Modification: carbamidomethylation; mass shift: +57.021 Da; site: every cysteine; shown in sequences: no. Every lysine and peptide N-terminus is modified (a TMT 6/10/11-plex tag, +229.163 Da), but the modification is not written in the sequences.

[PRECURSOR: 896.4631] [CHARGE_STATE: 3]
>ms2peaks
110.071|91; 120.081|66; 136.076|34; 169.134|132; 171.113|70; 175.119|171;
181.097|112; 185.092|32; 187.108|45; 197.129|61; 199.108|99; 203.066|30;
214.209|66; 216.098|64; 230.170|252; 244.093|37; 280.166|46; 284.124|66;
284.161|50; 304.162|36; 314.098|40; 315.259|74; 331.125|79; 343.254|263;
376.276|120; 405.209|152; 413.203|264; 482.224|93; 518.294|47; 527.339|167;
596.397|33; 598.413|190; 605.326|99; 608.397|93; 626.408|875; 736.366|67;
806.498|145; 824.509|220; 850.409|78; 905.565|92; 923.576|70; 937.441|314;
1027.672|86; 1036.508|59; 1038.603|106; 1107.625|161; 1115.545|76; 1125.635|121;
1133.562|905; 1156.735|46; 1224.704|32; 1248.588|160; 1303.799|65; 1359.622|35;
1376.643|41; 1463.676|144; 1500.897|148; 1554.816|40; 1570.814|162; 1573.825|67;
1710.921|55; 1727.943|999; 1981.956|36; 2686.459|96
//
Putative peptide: LPSVPTVDSVSQDPVSNMSITER
Est. probability: 99%
Calculated mass: 2686.3687 Da; Error: -0.4 ppm; Explained intensity: 72%; Protein match: Lipopolysaccharide-responsive and beige-like anchor protein (LRBA, P50851); Residues: 1777-1799
Ion assignments: 169.134: VP-CO internal; 171.113: PT-CO internal; 175.119: y1; 181.097: PT-H2O internal; 185.092: PS internal; 187.108: SV internal; 197.129: VP internal; 199.108: PT internal; 203.066: DS internal; 216.098: SQ internal; 230.170: intact tag; 244.093: QD internal; 284.161: PSV internal; 304.162: y2; 315.259: a1; 331.125: SQD internal; 343.254: b1; 405.209: y3; 413.203: PTVD internal; 518.294: y4; 527.339: b3; 598.413: a4; 605.326: y5; 608.397: b4-H2O; 626.408: b4; 736.366: y6; 806.498: b6-H2O; 824.509: b6; 850.409: y7; 905.565: b7-H2O; 923.576: b7; 937.441: y8; 1036.508: y9; 1038.603: b8; 1107.625: b9-H2O; 1115.545: y10-H2O; 1125.635: b9; 1133.562: y10; 1224.704: b10; 1248.588: y11; 1359.622: y12-NH3; 1376.643: y12; 1463.676: y13; 1554.816: b13

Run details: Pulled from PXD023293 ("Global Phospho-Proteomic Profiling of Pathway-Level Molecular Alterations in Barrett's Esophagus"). Source organism: Homo sapiens. Digestion protease: trypsin. What were the spectra measured on? Q Exactive HF-X. The peak lists were processed by MaxQuant, which moves fragments of known charge to their 1+ m/z.